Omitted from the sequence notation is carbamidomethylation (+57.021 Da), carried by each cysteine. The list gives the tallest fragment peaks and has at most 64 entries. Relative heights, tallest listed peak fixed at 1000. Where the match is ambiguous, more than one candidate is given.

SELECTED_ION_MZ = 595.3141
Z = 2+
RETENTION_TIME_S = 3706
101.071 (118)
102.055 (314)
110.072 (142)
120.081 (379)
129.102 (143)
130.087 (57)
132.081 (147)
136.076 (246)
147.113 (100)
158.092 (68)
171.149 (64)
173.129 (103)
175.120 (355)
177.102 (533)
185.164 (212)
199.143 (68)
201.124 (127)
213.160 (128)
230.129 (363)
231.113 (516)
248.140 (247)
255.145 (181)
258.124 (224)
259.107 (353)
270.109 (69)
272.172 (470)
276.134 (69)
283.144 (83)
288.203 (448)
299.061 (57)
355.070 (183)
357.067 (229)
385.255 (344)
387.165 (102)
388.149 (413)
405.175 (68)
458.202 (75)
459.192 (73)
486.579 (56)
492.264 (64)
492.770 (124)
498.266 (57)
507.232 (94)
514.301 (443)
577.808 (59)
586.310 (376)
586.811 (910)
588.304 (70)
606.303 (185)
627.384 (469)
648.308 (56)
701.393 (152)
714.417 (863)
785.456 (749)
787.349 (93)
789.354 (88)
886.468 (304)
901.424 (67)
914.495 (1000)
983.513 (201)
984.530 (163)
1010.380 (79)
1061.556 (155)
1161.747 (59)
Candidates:
  QFEASLEIPR | 99%
Modified residues: none
Formula: C53H84N14O17
Error: -0.2 ppm
Explained intensity: 62%
Fragment assignments:
a1 101.07
imm E 102.06
imm F 120.08
y1-17 158.09
int(SL-28) 173.13
y1 175.12
int(SL) 201.12
a2 248.14
y2-17 255.15
b2-18 258.12
b2-17 259.11
y2 272.17
b2 276.13
y3 385.26
b3-18 387.17
b3-17 388.15
b3 405.18
b4-18 458.20
b4-17 459.19
y4 514.30
p-18^2 586.31
p-17^2 586.81
y5 627.38
y6 714.42
y7 785.46
b8-17 901.42
y8 914.50
y9 1061.56

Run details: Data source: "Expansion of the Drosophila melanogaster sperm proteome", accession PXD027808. Sampled organism(s): Drosophila melanogaster. Proteolysis was carried out with trypsin. MS instrument: Q Exactive.